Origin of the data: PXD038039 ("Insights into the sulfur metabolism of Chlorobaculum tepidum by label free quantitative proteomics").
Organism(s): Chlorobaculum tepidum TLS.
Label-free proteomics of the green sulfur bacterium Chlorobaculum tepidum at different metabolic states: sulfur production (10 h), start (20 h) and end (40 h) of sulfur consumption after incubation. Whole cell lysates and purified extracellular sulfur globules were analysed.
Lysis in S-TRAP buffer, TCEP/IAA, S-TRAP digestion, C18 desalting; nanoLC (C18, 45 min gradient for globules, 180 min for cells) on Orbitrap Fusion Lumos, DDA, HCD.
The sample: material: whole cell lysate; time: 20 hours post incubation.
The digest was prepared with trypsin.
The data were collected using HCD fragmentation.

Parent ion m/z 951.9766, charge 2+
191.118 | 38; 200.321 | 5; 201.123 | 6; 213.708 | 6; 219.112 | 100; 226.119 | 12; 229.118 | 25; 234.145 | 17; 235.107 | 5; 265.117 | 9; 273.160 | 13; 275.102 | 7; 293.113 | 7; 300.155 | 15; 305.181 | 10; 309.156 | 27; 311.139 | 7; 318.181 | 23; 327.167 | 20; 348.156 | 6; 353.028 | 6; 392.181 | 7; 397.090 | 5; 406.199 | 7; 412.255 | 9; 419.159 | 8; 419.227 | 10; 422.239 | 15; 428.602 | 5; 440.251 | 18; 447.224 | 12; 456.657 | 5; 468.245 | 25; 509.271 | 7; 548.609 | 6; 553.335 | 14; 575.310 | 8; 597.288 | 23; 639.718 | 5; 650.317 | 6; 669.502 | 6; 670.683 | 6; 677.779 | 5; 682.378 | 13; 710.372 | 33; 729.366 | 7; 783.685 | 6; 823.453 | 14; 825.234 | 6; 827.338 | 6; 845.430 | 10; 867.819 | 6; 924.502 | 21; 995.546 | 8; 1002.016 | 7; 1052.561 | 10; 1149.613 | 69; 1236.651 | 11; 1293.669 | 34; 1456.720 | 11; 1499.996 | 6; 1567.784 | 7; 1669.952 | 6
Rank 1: FAVEYGSPGATIIEYASK (0.99)
Modifications: none; Precursor mass error: -1.3 ppm; Intensity explained: 72%; Bonds covered: 15 of 17; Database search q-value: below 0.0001; Protein: Universal stress protein family (CT0106, Q8KG62); Order taken from the database: F1-A2, S17-K18
Peak identities:
m/z 191.12: a2
m/z 201.12: int VE-CO
m/z 219.11: b2
m/z 226.12: int PGA
m/z 229.12: int VE
m/z 234.15: y2
m/z 235.11: int YA
m/z 265.12: int EY-CO
m/z 275.10: int EY-H2O
m/z 293.11: int EY
m/z 300.16: int AVE
m/z 305.18: y3
m/z 318.18: b3
m/z 327.17: int PGAT
m/z 392.18: int VEY
m/z 406.20: int IEY
m/z 419.23: a4
m/z 440.25: int PGATI
m/z 447.22: b4
m/z 468.25: y4
m/z 553.34: int PGATII
m/z 575.31: y11²⁺
m/z 597.29: y5
m/z 710.37: y6
m/z 823.45: y7
m/z 924.50: y8
m/z 995.55: y9
m/z 1052.56: y10
m/z 1149.61: y11
m/z 1236.65: y12
m/z 1293.67: y13
m/z 1456.72: y14